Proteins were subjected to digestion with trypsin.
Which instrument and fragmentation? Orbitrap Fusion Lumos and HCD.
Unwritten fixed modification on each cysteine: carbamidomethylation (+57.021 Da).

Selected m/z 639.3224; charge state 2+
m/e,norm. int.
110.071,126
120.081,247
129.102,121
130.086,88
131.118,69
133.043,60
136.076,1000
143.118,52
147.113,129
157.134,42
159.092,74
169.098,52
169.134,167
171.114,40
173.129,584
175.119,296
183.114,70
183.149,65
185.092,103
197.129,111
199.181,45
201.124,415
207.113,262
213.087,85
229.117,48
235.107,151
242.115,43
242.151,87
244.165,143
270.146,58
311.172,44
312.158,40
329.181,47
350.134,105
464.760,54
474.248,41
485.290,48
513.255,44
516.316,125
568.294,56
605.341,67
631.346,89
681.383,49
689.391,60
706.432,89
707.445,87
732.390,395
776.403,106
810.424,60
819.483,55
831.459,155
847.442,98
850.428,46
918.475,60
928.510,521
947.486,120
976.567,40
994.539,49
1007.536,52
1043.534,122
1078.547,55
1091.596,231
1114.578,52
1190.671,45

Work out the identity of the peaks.
136.08 is imm(Y), 169.13 is internal PV-CO, 173.13 is internal VT-CO, 175.12 is y1, 183.11 is internal VT-H2O, 185.09 is internal DP-CO, 197.13 is internal PV, 201.12 is internal VT, 207.11 is a2, 213.09 is internal DP, 229.12 is internal DL, 235.11 is b2, 312.16 is internal DPV, 350.13 is b3, 464.76 is y8++, 516.32 is y4, 631.35 is y5, 732.39 is y6, 831.46 is y7, 928.51 is y8, 1043.53 is y9, 1114.58 is y10

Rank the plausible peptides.
YADPVTDLLDR (confidence 99%)